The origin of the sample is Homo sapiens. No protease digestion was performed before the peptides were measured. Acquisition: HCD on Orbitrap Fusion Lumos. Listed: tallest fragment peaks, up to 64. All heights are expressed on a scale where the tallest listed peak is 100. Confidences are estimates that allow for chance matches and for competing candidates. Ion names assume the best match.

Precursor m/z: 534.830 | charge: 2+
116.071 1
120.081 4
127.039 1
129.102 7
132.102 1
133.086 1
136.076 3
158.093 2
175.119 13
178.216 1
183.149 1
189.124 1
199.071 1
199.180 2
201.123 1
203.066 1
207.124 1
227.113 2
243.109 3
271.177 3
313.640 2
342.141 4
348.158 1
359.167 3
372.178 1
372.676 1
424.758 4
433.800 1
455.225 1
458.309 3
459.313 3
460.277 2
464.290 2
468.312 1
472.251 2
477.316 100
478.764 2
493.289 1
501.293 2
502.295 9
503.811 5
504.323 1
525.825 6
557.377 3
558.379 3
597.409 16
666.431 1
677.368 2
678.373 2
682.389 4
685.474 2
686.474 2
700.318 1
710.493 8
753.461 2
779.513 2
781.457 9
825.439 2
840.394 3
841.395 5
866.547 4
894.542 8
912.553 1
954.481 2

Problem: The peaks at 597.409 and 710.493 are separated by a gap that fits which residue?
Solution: Observed 113.084, residue mass 113.084, matched to leucine or isoleucine (L/I).

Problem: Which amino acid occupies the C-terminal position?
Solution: R, arginine.

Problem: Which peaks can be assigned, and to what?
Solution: 175.119 = y1+ +R; 597.409 = y5+; 710.493 = y6+ +L; 433.800 = y7++ +R; 477.316 = y8++ +S; 203.066 = b2+ +DS; 359.167 = b3+ +R; 472.251 = b4+ +L; 682.389 = b6+ +PL; 781.457 = b7+ +V; 894.542 = b8+ +L; 158.093 = y1-NH3+; 271.177 = y2-NH3+; 468.312 = y8-H2O++; 342.141 = b3-NH3+; 455.225 = b4-NH3+; 753.461 = a7+; 866.547 = a8+; 525.825 = precursor-H2O++

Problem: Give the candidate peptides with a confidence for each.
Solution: DSRLPLVLR (prob. 99%)

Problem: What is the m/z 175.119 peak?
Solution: The peak at m/z 175.119 is y1+: the last residue (R), charge 1+.

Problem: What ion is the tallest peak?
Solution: Ion: y8++. m/z: 477.316. Corresponds to the last 8 residues (SRLPLVLR), charge 2+.

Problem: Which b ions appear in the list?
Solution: b2, b3, b4, b6, b7 and b8.